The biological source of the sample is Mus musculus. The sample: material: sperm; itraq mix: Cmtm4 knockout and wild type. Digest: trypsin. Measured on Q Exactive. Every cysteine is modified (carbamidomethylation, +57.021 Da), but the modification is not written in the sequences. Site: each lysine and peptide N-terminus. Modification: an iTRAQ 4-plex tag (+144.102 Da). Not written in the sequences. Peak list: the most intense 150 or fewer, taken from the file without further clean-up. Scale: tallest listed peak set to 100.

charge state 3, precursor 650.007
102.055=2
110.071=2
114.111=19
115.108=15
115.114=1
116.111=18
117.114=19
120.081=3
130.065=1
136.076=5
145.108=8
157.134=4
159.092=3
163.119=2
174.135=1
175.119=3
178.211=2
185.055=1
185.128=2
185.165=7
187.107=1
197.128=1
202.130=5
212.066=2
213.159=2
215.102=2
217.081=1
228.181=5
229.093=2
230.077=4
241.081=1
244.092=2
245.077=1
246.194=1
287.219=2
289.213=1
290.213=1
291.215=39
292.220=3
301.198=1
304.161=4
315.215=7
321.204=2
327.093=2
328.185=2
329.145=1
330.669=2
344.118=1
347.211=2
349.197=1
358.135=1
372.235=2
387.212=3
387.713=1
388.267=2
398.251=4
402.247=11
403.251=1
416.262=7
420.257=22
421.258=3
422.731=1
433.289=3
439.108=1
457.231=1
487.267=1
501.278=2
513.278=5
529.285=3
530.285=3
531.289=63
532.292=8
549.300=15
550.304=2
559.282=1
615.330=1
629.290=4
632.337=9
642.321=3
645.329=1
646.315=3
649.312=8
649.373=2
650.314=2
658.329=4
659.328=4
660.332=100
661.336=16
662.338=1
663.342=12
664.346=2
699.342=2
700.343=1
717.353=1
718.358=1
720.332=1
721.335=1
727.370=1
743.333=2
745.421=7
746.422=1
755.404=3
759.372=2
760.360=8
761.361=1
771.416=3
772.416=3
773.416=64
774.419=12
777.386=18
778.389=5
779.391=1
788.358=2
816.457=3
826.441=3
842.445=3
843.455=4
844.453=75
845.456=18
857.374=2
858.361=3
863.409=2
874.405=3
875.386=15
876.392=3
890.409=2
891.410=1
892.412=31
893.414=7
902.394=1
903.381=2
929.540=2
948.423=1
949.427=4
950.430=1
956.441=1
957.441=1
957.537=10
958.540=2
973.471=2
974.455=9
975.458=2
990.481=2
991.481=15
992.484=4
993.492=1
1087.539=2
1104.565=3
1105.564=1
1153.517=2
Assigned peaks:
291.215 → y1
420.257 → y2
549.300 → y3
663.342 → y4
777.386 → y5
892.412 → y6
991.481 → y7
1104.565 → y8
202.130 → b1
315.215 → b2
416.262 → b3
531.289 → b4
660.332 → b5
773.416 → b6
844.453 → b7
957.537 → b8
402.247 → y2-18
645.329 → y4-18
646.315 → y4-17
759.372 → y5-18
760.360 → y5-17
874.405 → y6-18
875.386 → y6-17
973.471 → y7-18
974.455 → y7-17
1087.539 → y8-17
398.251 → b3-18
513.278 → b4-18
642.321 → b5-18
755.404 → b6-18
826.441 → b7-18
174.135 → a1
287.219 → a2
388.267 → a3
632.337 → a5
745.421 → a6
816.457 → a7
929.540 → a8
157.134 → int LA-28
185.128 → int LA
185.165 → int LV-28
187.107 → int VD-28
213.159 → int LV
215.102 → int VD
217.081 → int TD
229.093 → int NN
230.077 → int DN
244.092 → int NE
245.077 → int DE
328.185 → int LVD
329.145 → int VDN
344.118 → int DNN
358.135 → int NNE
102.055 → immonium E
145.108 → cleaved tag
114.111 → reporter ion
115.108 → reporter ion
115.114 → reporter ion
116.111 → reporter ion
117.114 → reporter ion
292.220 → y1 isotope
403.251 → y2-18 isotope
421.258 → y2 isotope
532.292 → b4 isotope
550.304 → y3 isotope
661.336 → b5 isotope
662.338 → b5 2nd isotope
664.346 → y4 isotope
746.422 → a6 isotope
761.361 → y5-17 isotope
774.419 → b6 isotope
778.389 → y5 isotope
779.391 → y5 2nd isotope
845.456 → b7 isotope
876.392 → y6-17 isotope
893.414 → y6 isotope
958.540 → b8 isotope
975.458 → y7-17 isotope
992.484 → y7 isotope
993.492 → y7 2nd isotope
1105.564 → y8 isotope
Candidate: GLTDELALVDNNEEK, probability 99%
PTMs: only the fixed ones | Molecular formula: C77[13C]6H138N20[15N]2O31 | Theoretical neutral mass: 1947.0040 Da | Matched intensity: 84% | Bond coverage: 14 of 14 | From protein: L-lactate dehydrogenase (Ldhal6b, Q8BVP2) | Location: 93-107 | Species: Mus musculus | Order not fixed by the main ion series: none